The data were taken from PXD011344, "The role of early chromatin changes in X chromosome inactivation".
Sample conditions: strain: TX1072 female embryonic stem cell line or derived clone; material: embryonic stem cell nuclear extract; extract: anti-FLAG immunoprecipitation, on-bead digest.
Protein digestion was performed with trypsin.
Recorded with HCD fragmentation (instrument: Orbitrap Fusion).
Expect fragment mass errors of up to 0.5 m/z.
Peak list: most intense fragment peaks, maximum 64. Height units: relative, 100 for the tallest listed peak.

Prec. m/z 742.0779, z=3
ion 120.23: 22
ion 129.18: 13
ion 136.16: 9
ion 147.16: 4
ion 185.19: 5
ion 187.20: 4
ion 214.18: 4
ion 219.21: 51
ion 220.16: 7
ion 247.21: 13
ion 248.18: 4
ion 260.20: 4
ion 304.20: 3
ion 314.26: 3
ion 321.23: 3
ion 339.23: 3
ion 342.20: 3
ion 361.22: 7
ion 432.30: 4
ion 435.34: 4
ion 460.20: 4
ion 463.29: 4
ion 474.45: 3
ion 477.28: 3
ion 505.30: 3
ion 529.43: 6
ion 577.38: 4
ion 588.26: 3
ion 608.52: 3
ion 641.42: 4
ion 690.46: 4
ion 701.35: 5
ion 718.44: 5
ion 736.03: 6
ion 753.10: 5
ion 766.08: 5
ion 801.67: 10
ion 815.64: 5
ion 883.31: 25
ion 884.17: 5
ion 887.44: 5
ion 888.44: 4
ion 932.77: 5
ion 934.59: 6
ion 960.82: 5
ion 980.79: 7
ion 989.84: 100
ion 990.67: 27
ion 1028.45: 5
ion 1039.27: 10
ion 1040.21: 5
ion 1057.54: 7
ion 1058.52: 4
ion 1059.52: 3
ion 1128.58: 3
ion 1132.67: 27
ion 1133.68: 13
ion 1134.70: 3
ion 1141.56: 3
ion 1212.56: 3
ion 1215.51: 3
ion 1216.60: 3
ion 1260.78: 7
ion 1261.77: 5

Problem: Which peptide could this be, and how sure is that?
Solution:
1) FVGGVYGGNIKPTPFLCLTLK (almost certain, 99%)

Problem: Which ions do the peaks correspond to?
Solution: 147.16 [y1] | 260.20 [y2] | 474.45 [y4] | 577.38 [y5] | 690.46 [y6] | 934.59 [y8] | 1132.67 [y10] | 1260.78 [y11] | 801.67 [y15 2+] | 883.31 [y16 2+] | 989.84 [y19 2+] | 1039.27 [y20 2+] | 247.21 [b2] | 304.20 [b3] | 460.20 [b5] | 129.18 [y1-H2O] | 219.21 [a2] | 432.30 [a5] | 120.23 [imm. F] | 136.16 [imm. Y] | 1133.68 [y10 isotope] | 1261.77 [y11 isotope]

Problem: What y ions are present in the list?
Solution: y1, y2, y4, y5, y6, y8, y10, y11, y15, y16, y19 and y20.

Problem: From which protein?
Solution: Pre-mRNA-splicing factor 38A (Prpf38a, Q4FK66), residues 56 to 76.